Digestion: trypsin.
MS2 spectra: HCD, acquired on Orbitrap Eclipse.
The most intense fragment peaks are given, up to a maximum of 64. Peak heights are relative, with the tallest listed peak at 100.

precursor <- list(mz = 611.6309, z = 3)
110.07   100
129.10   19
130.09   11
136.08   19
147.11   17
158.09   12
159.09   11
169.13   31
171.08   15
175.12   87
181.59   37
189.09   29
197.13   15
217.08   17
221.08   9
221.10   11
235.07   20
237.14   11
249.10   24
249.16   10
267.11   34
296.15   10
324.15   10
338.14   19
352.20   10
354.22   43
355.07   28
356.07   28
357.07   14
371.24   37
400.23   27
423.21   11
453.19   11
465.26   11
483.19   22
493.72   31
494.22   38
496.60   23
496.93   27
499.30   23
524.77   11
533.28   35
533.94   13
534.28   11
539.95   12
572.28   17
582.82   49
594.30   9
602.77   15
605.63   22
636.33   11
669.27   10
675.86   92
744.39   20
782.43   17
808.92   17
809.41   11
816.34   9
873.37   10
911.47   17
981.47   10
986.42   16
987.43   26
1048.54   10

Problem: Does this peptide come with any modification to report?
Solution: No.

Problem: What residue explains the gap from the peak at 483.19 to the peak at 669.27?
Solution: The gap comes to 186.08. The residue that fits is tryptophan (W), residue mass 186.08.

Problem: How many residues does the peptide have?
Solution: Residue count: 15.

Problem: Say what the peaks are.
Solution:
175.12 → y1
499.30 → y4
400.23 → y7^2+
533.28 → y9^2+
582.82 → y10^2+
675.86 → y11^2+
744.39 → y12^2+
496.60 → y12^3+
808.92 → y13^2+
217.08 → b2
483.19 → b4
669.27 → b5
158.09 → y1-NH3
782.43 → y7-NH3
911.47 → y8-NH3
1048.54 → y9-NH3
524.77 → y9-NH3^2+
189.09 → a2
605.63 → p-H2O^3+
169.13 → int. PV-CO
197.13 → int. PV
237.14 → int. VH
249.10 → int. EH-H2O
267.11 → int. EH
296.15 → int. HW-CO
324.15 → int. HW
453.19 → int. EHW
110.07 → imm. H
159.09 → imm. W
496.93 → y12^3+ 13C

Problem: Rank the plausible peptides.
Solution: SEEHWVHESGRPVQR - 0.99